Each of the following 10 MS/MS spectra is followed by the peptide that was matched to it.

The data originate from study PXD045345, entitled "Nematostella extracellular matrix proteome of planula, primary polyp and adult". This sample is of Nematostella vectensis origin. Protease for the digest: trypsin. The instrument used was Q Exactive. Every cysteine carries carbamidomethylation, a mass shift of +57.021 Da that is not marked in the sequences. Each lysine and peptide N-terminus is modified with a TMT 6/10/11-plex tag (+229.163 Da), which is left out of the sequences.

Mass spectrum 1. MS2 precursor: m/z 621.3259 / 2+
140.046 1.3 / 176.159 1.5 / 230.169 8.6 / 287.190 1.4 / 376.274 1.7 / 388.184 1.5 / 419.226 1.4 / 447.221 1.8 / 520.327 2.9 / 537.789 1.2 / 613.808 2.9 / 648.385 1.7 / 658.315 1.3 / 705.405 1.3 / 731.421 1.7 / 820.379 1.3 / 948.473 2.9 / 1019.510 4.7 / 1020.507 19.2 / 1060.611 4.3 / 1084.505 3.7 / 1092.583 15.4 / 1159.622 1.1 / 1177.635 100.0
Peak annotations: 376.274 (y1) | 520.327 (y3) | 648.385 (y4) | 287.190 (b1) | 447.221 (b2) | 731.421 (y5-CH4SO) | 658.315 (b4-CH4SO) | 419.226 (a2) | 230.169 (cleaved tag)
Top candidate: GCM(ox)QGSK (0.90)
Formula: C44[13C]8H90N12[15N]2O16S2

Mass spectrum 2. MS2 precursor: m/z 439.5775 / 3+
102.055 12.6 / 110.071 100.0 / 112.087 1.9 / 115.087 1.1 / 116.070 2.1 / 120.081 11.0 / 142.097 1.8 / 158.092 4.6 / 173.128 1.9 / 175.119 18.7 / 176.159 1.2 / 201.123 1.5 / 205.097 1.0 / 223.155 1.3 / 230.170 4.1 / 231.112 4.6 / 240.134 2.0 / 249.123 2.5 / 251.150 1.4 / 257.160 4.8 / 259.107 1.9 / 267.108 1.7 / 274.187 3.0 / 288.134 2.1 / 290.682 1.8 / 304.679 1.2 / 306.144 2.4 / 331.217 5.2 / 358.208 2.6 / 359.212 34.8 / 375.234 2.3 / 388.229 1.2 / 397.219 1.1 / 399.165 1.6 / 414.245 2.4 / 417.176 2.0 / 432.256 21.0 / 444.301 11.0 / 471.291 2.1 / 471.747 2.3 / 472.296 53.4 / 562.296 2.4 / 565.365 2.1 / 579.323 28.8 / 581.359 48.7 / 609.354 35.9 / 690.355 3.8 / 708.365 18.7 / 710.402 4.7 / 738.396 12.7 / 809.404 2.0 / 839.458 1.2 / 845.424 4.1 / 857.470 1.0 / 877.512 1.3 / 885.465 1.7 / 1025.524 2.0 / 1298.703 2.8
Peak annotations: 175.119 (y1) | 274.187 (y2) | 375.234 (y3) | 432.256 (y4) | 579.323 (y5) | 708.365 (y6) | 845.424 (y7) | 359.212 (b1) | 472.296 (b2) | 609.354 (b3) | 738.396 (b4) | 885.465 (b5) | 471.747 (b6++) | 158.092 (y1-NH3) | 257.160 (y2-NH3) | 358.208 (y3-NH3) | 414.245 (y4-H2O) | 562.296 (y5-NH3) | 690.355 (y6-H2O) | 1025.524 (b7-H2O) | 331.217 (a1) | 444.301 (a2) | 581.359 (a3) | 710.402 (a4) | 857.470 (a5) | 173.128 (int TV-CO) | 201.123 (int TV) | 205.097 (int FG) | 223.155 (int LH-CO) | 251.150 (int LH) | 267.108 (int HE) | 288.134 (int FGT-H2O) | 306.144 (int FGT) | 102.055 (immonium E) | 110.071 (immonium H) | 112.087 (immonium R-NH3) | 120.081 (immonium F) | 230.170 (cleaved tag)
Top candidate: ELHEFGTVR (0.99)
Formula: C56[13C]4H94N15[15N]O17

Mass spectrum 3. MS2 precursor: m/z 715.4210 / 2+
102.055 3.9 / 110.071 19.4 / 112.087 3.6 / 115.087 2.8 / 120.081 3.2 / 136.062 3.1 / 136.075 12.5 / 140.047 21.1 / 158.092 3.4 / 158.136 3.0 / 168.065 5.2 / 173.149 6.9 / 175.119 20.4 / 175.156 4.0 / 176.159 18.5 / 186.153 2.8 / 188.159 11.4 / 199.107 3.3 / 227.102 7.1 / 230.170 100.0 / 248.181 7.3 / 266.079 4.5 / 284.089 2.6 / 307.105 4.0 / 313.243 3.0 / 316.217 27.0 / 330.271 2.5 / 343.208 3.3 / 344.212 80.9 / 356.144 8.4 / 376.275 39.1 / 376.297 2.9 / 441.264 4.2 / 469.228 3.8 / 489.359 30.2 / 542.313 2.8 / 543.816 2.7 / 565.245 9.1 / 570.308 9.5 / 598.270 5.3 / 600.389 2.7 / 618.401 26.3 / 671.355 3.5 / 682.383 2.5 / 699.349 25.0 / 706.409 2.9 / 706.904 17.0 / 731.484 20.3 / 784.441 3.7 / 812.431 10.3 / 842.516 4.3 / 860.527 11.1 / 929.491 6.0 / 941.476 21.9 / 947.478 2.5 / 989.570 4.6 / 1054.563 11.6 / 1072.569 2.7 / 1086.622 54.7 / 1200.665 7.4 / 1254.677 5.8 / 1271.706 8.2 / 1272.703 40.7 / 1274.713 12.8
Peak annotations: 376.275 (y1) | 489.359 (y2) | 618.401 (y3) | 731.484 (y4) | 860.527 (y5) | 989.570 (y6) | 1086.622 (y7) | 543.816 (y7++) | 344.212 (b1) | 441.264 (b2) | 570.308 (b3) | 699.349 (b4) | 812.431 (b5) | 941.476 (b6) | 1054.563 (b7) | 600.389 (y3-H2O) | 842.516 (y5-H2O) | 316.217 (a1) | 542.313 (a3) | 671.355 (a4) | 784.441 (a5) | 706.409 (precursor-H2O++) | 706.904 (precursor-NH3++) | 199.107 (int PE-CO) | 227.102 (int PE) | 356.144 (int PEE) | 469.228 (int PEEI) | 598.270 (int PEEIE) | 102.055 (immonium E) | 230.170 (cleaved tag)
Top candidate: NPEEIELK (0.99)
Formula: C58[13C]8H110N12[15N]2O20

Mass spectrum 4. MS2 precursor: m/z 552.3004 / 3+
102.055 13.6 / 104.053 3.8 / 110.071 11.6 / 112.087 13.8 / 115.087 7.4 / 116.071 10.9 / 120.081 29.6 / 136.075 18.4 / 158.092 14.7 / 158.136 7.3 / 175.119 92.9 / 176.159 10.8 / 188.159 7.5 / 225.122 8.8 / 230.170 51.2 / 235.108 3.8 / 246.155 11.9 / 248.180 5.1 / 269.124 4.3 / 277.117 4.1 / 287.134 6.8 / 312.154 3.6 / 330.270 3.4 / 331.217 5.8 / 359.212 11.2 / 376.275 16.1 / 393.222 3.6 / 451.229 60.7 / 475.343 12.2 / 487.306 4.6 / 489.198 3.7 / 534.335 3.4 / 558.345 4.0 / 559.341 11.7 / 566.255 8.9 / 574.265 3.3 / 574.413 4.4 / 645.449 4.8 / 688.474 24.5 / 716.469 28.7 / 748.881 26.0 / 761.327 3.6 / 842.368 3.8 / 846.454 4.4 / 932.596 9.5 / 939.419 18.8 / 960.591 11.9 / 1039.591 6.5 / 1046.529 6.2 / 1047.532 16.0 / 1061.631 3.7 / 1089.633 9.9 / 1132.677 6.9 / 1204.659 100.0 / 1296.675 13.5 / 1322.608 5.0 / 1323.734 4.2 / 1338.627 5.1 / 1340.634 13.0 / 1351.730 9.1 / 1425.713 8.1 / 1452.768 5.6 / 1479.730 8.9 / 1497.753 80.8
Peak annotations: 175.119 (y1) | 451.229 (y3) | 566.255 (y4) | 842.368 (y6) | 939.419 (y7) | 1296.675 (y8) | 359.212 (b1) | 716.469 (b2) | 960.591 (b4) | 1089.633 (b5) | 1204.659 (b6) | 1351.730 (b7) | 158.092 (y1-NH3) | 287.134 (y2-NH3) | 331.217 (a1) | 688.474 (a2) | 932.596 (a4) | 1061.631 (a5) | 1323.734 (a7) | 277.117 (int FE) | 489.198 (int PFED) | 102.055 (immonium E) | 112.087 (immonium R-NH3) | 120.081 (immonium F) | 230.170 (cleaved tag)
Top candidate: EKPFEDFER (0.99)
Formula: C70[13C]8H117N15[15N]2O22

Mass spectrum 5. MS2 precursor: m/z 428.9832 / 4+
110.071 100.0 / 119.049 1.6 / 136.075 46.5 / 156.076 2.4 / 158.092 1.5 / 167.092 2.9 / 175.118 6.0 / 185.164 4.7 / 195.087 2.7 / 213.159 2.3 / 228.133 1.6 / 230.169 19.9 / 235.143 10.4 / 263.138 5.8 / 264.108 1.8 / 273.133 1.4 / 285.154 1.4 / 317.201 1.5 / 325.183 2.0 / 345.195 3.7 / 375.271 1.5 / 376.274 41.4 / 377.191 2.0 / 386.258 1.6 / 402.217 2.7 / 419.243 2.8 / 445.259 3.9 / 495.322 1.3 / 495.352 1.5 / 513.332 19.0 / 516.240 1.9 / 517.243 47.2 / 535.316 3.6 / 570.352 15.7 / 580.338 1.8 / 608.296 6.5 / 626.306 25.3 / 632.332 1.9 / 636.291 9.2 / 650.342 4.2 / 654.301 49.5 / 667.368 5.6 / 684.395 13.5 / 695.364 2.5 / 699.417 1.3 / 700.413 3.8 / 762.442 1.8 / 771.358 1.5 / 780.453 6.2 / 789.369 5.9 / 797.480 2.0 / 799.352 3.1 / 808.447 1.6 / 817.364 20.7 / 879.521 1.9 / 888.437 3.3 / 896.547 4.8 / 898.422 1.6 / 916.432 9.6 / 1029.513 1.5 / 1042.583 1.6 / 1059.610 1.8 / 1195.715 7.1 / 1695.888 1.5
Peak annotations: 376.274 (y1) | 513.332 (y2) | 570.352 (y3) | 684.395 (y4) | 797.480 (y5) | 896.547 (y6) | 1059.610 (y7) | 345.195 (b1) | 402.217 (b2) | 517.243 (b3) | 654.301 (b4) | 817.364 (b5) | 916.432 (b6) | 1029.513 (b7) | 495.322 (y2-H2O) | 667.368 (y4-NH3) | 780.453 (y5-NH3) | 879.521 (y6-NH3) | 1042.583 (y7-NH3) | 636.291 (b4-H2O) | 799.352 (b5-H2O) | 898.422 (b6-H2O) | 317.201 (a1) | 626.306 (a4) | 789.369 (a5) | 888.437 (a6) | 167.092 (int GH-CO) | 185.164 (int VL-CO) | 195.087 (int GH) | 213.159 (int VL) | 228.133 (int LN) | 235.143 (int YV-CO) | 263.138 (int YV) | 285.154 (int LNG) | 110.071 (immonium H) | 136.075 (immonium Y) | 230.169 (cleaved tag)
Top candidate: DGDHYVLNGHK (0.99)
Formula: C70[13C]8H119N19[15N]2O22

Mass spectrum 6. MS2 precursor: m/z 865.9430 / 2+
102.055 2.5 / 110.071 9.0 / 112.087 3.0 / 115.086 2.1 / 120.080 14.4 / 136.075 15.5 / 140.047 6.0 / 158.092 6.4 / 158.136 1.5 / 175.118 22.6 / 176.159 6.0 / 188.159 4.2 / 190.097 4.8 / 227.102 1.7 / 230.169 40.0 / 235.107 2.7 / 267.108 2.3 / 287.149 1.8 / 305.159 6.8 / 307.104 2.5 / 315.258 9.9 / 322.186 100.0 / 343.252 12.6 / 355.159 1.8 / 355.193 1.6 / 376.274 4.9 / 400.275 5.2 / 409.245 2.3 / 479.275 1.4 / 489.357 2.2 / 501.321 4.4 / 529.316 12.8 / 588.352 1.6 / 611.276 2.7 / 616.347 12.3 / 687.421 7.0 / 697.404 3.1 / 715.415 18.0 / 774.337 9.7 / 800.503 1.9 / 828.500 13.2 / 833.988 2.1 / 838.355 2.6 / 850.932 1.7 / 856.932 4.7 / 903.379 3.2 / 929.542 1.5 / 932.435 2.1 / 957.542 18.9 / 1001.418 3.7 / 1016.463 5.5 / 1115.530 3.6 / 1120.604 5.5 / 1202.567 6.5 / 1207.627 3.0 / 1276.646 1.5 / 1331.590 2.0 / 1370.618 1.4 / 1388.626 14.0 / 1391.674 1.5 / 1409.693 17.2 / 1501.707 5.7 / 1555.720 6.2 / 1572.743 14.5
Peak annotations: 175.118 (y1) | 322.186 (y2) | 611.276 (y5) | 774.337 (y6) | 903.379 (y7) | 1016.463 (y8) | 1115.530 (y9) | 1202.567 (y10) | 1388.626 (y12) | 343.252 (b1) | 400.275 (b2) | 529.316 (b3) | 616.347 (b4) | 715.415 (b5) | 828.500 (b6) | 957.542 (b7) | 1120.604 (b8) | 1207.627 (b9) | 1409.693 (b11) | 158.092 (y1-NH3) | 305.159 (y2-NH3) | 1370.618 (y12-H2O) | 697.404 (b5-H2O) | 1276.646 (b10-H2O) | 1391.674 (b11-H2O) | 315.258 (a1) | 501.321 (a3) | 588.352 (a4) | 687.421 (a5) | 800.503 (a6) | 929.542 (a7) | 856.932 (precursor-H2O++) | 102.055 (immonium E) | 112.087 (immonium R-NH3) | 120.080 (immonium F) | 136.075 (immonium Y) | 230.169 (cleaved tag)
Top candidate: LGESVIEYSSDFR (0.99)
Formula: C74[13C]4H120N17[15N]O26

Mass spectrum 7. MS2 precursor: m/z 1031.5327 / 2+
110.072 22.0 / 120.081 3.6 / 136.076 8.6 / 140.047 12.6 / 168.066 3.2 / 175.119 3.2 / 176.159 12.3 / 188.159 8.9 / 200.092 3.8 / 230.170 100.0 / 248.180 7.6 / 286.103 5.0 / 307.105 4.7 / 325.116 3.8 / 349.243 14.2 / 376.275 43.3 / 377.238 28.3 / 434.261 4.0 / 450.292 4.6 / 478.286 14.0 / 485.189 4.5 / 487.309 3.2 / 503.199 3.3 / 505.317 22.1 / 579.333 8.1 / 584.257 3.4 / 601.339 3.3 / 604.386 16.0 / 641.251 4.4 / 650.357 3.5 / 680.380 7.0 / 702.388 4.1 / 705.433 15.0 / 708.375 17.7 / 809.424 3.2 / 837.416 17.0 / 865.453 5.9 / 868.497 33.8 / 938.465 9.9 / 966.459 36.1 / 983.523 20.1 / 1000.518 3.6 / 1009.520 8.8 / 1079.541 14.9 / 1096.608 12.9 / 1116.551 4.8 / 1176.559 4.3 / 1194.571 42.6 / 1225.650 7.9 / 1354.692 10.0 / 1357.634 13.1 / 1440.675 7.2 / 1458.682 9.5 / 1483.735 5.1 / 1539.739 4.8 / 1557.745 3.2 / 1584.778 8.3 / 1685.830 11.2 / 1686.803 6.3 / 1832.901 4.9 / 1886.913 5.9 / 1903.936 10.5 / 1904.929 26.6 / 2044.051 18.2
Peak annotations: 376.275 (y1) | 505.317 (y2) | 604.386 (y3) | 705.433 (y4) | 868.497 (y5) | 983.523 (y6) | 1096.608 (y7) | 1225.650 (y8) | 1354.692 (y9) | 1483.735 (y10) | 1584.778 (y11) | 1685.830 (y12) | 377.238 (b1) | 478.286 (b2) | 579.333 (b3) | 708.375 (b4) | 837.416 (b5) | 966.459 (b6) | 1079.541 (b7) | 1194.571 (b8) | 1357.634 (b9) | 1458.682 (b10) | 1557.745 (b11) | 1686.803 (b12) | 487.309 (y2-H2O) | 1176.559 (b8-H2O) | 1440.675 (b10-H2O) | 1539.739 (b11-H2O) | 349.243 (a1) | 450.292 (a2) | 680.380 (a4) | 809.424 (a5) | 938.465 (a6) | 120.081 (immonium F) | 136.076 (immonium Y) | 230.170 (cleaved tag)
Top candidate: FTTEEEIDYTVEK (0.99)
Formula: C87[13C]8H146N16[15N]2O32

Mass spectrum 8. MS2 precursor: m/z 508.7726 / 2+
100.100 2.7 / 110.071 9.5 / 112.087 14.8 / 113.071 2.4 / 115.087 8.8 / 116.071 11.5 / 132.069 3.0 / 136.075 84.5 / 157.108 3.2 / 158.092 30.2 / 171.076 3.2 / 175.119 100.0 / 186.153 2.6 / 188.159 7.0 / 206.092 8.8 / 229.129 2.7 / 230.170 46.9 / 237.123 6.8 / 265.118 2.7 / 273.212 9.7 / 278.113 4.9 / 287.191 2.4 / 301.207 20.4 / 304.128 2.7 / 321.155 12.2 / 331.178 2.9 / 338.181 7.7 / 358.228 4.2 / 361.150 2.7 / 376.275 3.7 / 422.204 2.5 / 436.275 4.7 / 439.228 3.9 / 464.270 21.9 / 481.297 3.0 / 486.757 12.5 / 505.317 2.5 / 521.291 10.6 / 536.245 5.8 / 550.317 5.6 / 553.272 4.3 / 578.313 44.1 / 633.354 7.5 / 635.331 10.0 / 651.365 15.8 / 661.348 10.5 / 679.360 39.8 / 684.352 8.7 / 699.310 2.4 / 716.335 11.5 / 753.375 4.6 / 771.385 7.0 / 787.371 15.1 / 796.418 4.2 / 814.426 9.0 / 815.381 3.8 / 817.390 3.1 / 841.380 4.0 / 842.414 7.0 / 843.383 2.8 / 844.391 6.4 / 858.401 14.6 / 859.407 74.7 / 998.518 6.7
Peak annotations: 175.119 (y1) | 287.191 (b1) | 358.228 (b2) | 521.291 (b3) | 684.352 (b4) | 771.385 (b5) | 157.108 (y1-H2O) | 158.092 (y1-NH3) | 229.129 (y2-NH3) | 321.155 (y5-H2O++) | 753.375 (b5-H2O) | 112.087 (immonium R-NH3) | 136.075 (immonium Y) | 230.170 (cleaved tag)
Top candidate: GAYYSAR (0.85)
Formula: C43[13C]4H70N11[15N]O13

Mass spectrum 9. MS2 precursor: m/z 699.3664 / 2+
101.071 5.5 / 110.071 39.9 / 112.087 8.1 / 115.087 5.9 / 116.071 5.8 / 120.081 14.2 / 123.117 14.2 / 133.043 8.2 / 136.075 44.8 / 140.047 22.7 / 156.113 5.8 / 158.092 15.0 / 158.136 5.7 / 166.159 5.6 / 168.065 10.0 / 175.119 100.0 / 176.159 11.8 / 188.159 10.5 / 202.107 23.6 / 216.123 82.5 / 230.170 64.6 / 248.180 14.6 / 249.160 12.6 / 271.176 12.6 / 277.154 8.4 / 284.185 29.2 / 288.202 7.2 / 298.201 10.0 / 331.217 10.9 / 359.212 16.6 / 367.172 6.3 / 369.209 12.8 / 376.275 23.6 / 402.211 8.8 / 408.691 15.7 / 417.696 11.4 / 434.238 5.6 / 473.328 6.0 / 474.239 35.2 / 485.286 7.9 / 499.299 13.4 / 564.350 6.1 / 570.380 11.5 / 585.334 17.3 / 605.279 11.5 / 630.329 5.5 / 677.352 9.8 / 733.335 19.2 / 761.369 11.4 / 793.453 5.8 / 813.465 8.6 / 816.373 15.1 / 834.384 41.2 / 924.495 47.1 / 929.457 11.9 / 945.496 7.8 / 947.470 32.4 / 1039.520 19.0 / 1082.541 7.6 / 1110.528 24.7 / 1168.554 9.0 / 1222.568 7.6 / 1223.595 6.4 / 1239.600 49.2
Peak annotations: 175.119 (y1) | 288.202 (y2) | 564.350 (y4) | 793.453 (y6) | 924.495 (y7) | 1039.520 (y8) | 359.212 (b1) | 474.239 (b2) | 605.279 (b3) | 733.335 (b4) | 834.384 (b5) | 947.470 (b6) | 1110.528 (b7) | 158.092 (y1-NH3) | 271.176 (y2-NH3) | 434.238 (y3-NH3) | 816.373 (b5-H2O) | 929.457 (b6-H2O) | 331.217 (a1) | 1082.541 (a7) | 249.160 (int LY-CO) | 277.154 (int LY) | 101.071 (immonium Q) | 112.087 (immonium R-NH3) | 136.075 (immonium Y) | 230.170 (cleaved tag)
Top candidate: EDMQTLYIR (0.99)
Formula: C58[13C]4H101N14[15N]O19S

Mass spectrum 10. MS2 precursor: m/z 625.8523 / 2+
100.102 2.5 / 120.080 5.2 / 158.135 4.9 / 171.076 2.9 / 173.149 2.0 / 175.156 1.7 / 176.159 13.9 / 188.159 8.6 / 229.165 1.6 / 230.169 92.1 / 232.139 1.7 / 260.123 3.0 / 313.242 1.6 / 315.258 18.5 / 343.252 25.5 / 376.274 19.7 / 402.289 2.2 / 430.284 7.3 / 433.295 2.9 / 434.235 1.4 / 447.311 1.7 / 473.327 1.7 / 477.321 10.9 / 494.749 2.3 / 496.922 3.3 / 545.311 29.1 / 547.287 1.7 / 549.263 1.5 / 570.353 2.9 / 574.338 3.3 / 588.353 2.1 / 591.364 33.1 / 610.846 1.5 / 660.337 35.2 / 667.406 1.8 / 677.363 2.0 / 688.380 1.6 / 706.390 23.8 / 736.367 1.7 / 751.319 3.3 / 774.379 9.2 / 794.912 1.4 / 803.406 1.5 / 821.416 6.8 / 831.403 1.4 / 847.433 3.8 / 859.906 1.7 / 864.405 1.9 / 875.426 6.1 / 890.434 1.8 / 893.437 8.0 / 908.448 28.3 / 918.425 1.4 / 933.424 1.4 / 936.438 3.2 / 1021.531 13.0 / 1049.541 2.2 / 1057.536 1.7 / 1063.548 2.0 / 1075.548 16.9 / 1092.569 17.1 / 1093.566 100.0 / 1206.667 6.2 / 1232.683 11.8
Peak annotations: 376.274 (y1) | 477.321 (y2) | 591.364 (y3) | 706.390 (y4) | 821.416 (y5) | 908.448 (y6) | 343.252 (b1) | 430.284 (b2) | 545.311 (b3) | 660.337 (b4) | 774.379 (b5) | 875.426 (b6) | 574.338 (y3-NH3) | 688.380 (y4-H2O) | 803.406 (y5-H2O) | 890.434 (y6-H2O) | 315.258 (a1) | 402.289 (a2) | 847.433 (a6) | 230.169 (cleaved tag)
Top candidate: LSDDNTK (0.99)
Formula: C47[13C]8H93N11[15N]2O19